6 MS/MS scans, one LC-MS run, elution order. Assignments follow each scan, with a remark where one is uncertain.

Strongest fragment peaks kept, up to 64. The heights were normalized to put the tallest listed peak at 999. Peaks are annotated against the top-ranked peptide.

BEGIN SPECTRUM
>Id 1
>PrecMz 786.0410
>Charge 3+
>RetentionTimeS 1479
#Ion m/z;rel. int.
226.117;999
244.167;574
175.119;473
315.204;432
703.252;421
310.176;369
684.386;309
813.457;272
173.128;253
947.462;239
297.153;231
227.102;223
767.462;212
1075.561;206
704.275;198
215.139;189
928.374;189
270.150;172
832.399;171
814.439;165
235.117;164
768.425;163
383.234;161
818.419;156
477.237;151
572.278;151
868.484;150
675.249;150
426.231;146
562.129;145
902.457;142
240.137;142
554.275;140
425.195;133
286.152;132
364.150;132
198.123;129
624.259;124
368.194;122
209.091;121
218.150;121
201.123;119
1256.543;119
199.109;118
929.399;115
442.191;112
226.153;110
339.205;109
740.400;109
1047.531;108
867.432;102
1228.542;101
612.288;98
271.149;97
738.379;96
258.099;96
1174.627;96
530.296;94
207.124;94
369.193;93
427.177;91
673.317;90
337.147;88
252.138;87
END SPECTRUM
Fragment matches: none
Best match: unknown
Observed mass: 2355.101 Da

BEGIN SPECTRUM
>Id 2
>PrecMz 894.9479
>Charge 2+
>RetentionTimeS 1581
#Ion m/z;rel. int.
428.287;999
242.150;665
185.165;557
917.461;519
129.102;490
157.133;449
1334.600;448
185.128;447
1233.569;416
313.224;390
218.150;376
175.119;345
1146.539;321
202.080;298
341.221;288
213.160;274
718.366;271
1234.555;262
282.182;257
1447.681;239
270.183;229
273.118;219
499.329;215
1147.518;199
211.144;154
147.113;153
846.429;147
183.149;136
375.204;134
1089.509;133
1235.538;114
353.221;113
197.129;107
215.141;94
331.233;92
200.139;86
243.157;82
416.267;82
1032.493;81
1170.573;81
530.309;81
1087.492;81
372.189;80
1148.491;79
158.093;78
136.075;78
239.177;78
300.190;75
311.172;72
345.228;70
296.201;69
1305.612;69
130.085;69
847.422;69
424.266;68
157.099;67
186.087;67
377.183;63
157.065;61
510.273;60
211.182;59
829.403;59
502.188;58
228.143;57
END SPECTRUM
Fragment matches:
175.119	y1 +R
345.228	y3 +AV
416.267	y4 +A
530.309	y5 +N
718.366	y7 +GM
846.429	y8 +Q
917.461	y9 +A
1032.493	y10 +D
1089.509	y11 +G
1146.539	y12 +G
1233.569	y13 +S
1334.600	y14 +T
1447.681	y15 +L
185.128	b2 +AI
242.150	b3 +G
341.221	b4 +V
158.093	y1-NH3
829.403	y8-NH3
157.133	a2
313.224	a4
129.102	internal-GV-CO
157.099	internal-GV
185.165	internal-VL-CO
186.087	internal-QG
197.129	internal-LT-H2O
213.160	internal-VL
215.141	internal-LT
270.183	internal-IGV
Best match: AIGVLTSGGDAQGMNAAVR at M+1 (more likely than not)
Observed mass: 1787.881 Da (M+1 peak)

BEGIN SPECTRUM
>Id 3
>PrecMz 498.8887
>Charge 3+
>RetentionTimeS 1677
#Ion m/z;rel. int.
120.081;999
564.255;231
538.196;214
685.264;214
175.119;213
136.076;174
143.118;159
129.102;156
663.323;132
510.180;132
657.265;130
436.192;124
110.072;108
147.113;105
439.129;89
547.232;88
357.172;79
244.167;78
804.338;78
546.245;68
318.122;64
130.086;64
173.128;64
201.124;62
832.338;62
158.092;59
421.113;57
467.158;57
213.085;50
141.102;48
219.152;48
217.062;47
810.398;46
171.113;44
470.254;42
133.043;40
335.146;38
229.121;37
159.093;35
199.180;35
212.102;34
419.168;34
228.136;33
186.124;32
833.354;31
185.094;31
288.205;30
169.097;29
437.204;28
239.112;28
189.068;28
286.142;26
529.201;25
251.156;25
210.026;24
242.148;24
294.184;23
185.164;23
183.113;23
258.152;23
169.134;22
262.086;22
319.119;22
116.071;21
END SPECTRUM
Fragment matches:
175.119	y1 +R
335.146	y2 +C(+57.02)
436.192	y3 +T
564.255	y4 +Q
663.323	y5 +V
810.398	y6 +F
217.062	b2 +M(+15.99)S(-18.01)
467.158	b4 +SY
538.196	b5 +A
685.264	b6 +F
832.338	b7 +F
158.092	y1-NH3
318.122	y2-NH3
419.168	y3-NH3
546.245	y4-H2O
547.232	y4-NH3
189.068	a2
657.265	a6
804.338	a7
228.136	internal-VQ
262.086	internal-TC(+57.02)
120.081	F immonium
133.043	C(cam) immonium
136.076	Y immonium
Best match: M(+15.99)S(-18.01)SYAFFVQTC(+57.02)R (more likely than not); else M(+15.99)SS(-18.01)YAFFVQTC(+57.02)R (less likely)
These differ only in where the modification sits.
Observed mass: 1493.644 Da

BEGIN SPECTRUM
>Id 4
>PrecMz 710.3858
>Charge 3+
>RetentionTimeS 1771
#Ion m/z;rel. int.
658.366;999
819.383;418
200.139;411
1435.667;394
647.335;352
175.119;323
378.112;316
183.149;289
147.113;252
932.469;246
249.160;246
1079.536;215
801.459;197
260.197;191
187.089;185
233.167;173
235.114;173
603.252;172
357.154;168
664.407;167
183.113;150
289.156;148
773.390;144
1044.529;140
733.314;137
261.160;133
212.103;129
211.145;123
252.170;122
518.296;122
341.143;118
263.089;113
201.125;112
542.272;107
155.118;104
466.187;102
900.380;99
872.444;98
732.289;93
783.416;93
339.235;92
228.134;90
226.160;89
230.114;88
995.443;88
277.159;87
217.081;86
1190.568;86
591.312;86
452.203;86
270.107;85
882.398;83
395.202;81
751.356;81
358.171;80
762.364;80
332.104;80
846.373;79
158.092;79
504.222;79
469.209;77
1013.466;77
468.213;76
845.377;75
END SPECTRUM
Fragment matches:
175.119	y1 +R
518.296	y4 +E(+14.02)TV
647.335	y5 +E
762.364	y6 +D
819.383	y7 +G
932.469	y8 +L
1079.536	y9 +F
228.134	b2 +NL
158.092	y1-NH3
1190.568	y10-NH3
773.390	y13-H2O^2+
200.139	a2
Best match: NLKPIKPMQFLGDEE(+14.02)TVR (more likely than not); else NLKPIKPMQFLGDE(+14.02)ETVR (less likely)
These differ only in where the modification sits.
Observed mass: 2128.136 Da

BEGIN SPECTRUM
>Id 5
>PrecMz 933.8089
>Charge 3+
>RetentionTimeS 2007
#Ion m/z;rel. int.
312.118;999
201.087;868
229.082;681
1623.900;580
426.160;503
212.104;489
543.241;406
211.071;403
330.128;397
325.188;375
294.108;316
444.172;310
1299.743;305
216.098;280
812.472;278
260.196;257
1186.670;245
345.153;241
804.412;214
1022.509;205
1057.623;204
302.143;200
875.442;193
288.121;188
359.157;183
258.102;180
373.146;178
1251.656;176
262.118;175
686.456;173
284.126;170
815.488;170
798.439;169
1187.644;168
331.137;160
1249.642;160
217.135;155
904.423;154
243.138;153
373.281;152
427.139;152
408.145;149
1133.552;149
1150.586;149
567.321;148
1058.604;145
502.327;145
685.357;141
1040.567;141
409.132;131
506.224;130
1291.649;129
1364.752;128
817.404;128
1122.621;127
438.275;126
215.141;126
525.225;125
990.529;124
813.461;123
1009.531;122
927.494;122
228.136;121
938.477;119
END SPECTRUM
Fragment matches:
260.196	y2 +LK
373.281	y3 +L
502.327	y4 +E
686.456	y6 +AL
815.488	y7 +E
1057.623	y9 +NK
1186.670	y10 +E
1299.743	y11 +L
812.472	y14^2+ +PNI
229.082	b2 +(+42.01)-DA
330.128	b3 +T
444.172	b4 +N
543.241	b5 +V
211.071	b2-H2O
312.118	b3-H2O
426.160	b4-H2O
427.139	b4-NH3
525.225	b5-H2O
201.087	a2
212.104	internal-PN
216.098	internal-TN
228.136	internal-NI
262.118	internal-GGF
325.188	internal-PNI
Best match: (+42.01)-DATNVGDEGGFAPNILENKEALELLK (highly likely)
Formula: C122H195N31O44; Precursor error: +2.7 ppm; Intensity explained: 55%; Bond coverage: 13 of 25; Observed mass: 2798.405 Da

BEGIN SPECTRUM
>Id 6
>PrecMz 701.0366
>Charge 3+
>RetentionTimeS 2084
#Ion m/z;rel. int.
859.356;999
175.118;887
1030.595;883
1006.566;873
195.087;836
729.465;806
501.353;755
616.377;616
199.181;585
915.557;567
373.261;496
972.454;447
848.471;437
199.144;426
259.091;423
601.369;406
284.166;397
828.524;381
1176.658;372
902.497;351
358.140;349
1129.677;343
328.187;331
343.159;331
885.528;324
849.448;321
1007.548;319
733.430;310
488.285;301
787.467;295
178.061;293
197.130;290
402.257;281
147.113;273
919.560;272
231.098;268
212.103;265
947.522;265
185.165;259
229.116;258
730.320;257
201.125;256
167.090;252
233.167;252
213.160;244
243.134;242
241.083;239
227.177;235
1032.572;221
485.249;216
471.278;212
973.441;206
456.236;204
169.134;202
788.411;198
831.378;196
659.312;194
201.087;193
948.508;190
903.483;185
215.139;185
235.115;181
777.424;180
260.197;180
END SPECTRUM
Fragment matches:
147.113	y1 +K
501.353	y4 +VVR
616.377	y5 +D
729.465	y6 +L
828.524	y7 +V
915.557	y8 +S
1030.595	y9 +D
1129.677	y10 +V
195.087	b2 +GH
730.320	b7
859.356	b8 +E
972.454	b9 +L
167.090	a2
328.187	internal-LVD
Best match: GHYTE(+14.02)GAELVDSVLDVVRK (more likely than not); else GHYTEGAE(+14.02)LVDSVLDVVRK (less likely)
These differ only in where the modification sits.
Observed mass: 2100.088 Da

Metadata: The material is from Mus musculus. The study asks how diabetes changes the retinal proteome and O-glycoproteome in mice. Retinas from streptozotocin-induced diabetic and vehicle-treated control mice were taken 12 weeks after injection and analysed by global GeLC-MS/MS proteomics, with a separate O-glycan enriched workflow. Experimental condition: strain: C57BL/6J; material: retina; extract: global proteome (no glycan enrichment). Protease: trypsin. Acquisition: HCD on LTQ Orbitrap Velos.